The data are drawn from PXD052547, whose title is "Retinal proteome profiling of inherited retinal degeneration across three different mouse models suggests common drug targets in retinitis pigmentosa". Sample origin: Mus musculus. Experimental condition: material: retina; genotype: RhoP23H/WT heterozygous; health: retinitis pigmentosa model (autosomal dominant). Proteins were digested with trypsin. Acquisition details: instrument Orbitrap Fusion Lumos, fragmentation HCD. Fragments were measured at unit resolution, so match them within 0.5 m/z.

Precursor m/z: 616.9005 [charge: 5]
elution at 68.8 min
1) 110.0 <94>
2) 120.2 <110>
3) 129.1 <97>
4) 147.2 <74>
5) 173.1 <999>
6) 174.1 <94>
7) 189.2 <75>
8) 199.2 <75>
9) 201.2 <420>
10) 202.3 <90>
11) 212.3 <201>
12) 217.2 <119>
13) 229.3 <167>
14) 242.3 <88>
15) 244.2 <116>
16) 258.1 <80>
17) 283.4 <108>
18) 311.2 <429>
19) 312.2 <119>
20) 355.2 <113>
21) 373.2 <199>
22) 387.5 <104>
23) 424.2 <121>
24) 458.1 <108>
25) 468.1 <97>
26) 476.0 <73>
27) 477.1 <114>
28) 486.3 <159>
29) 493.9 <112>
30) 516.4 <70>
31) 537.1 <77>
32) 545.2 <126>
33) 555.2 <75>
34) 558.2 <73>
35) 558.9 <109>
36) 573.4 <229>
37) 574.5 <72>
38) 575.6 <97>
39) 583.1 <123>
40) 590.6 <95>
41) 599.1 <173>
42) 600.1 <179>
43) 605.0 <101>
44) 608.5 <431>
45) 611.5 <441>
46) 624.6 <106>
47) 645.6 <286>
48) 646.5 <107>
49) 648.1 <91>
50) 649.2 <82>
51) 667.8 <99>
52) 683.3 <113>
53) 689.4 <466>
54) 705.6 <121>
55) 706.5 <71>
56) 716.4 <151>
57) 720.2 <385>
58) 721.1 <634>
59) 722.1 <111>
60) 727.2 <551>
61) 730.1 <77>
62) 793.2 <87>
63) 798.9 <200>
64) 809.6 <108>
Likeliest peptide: TVLDSGISELMTHM[Oxidation]WFVMHQPHAGNPK isolated at M+1, 0.85
Calculated monoisotopic mass: 3078.4514 Da | Explained intensity: 38% | Bonds covered: 11 of 26 | Protein match: Alpha-crystallin A chain (Cryaa, P24622) | Protein positions: 55-81 | Organism: Mus musculus | Precursor neutral mass: 3079.466 Da (M+1 peak) | Order not shown by the fragments: T1-V2, L3-S5, I7-L10, T12-F16, M18-Q20, P21-H22, A23-N25
Peak assignments: {"110.0": "Imm-H", "120.2": "Imm-F", "129.1": "y1-H2O", "147.2": "y1", "173.1": "a2", "201.2": "b2", "244.2": "y2", "486.3": "y5", "516.4": "b5", "555.2": "b6-H2O", "558.9": "y10(2+)", "573.4": "b6", "574.5": "b6+i", "608.5": "y11(2+)", "645.6": "y16(3+)", "689.4": "y17(3+)", "720.2": "y7"}